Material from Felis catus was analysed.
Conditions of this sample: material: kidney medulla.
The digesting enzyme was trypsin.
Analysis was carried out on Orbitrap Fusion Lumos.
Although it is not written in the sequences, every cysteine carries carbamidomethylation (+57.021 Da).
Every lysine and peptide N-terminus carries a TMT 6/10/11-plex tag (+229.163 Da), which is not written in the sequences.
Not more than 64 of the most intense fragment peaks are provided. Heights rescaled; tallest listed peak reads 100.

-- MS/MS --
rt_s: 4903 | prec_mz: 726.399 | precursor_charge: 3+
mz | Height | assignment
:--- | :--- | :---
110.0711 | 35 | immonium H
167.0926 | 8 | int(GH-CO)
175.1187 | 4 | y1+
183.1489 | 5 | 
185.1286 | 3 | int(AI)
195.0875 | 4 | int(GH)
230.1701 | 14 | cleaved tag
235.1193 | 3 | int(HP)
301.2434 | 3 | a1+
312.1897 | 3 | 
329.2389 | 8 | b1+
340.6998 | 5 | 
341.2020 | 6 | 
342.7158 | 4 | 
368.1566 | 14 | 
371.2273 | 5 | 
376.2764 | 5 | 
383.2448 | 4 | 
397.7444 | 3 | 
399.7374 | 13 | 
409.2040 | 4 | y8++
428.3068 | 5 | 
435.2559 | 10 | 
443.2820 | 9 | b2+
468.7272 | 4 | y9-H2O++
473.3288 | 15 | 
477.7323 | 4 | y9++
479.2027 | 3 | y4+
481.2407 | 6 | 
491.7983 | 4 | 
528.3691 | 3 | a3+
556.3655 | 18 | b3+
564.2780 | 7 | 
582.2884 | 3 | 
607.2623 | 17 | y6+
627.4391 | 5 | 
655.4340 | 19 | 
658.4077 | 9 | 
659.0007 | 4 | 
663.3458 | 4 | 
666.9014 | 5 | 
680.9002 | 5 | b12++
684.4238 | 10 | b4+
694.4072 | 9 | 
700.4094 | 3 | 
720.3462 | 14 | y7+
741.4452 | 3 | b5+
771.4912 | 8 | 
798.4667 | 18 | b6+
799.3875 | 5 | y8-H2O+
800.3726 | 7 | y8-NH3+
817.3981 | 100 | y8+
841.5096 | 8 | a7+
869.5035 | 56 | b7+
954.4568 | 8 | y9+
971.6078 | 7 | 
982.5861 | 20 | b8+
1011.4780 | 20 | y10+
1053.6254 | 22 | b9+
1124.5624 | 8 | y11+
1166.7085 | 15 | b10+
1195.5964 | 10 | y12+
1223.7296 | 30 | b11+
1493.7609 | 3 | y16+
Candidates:
1) VNIQGGAIALGHPLGASGCR | 99%
Mods: only the fixed ones | Calculated mass: 2176.1738 Da | Explained intensity: 73% | Backbone bonds with an ion: 16 of 19 | Species: Felis catus | Neutral mass: 2176.175 Da | Order not shown by the fragments: G15-A16, S17-C19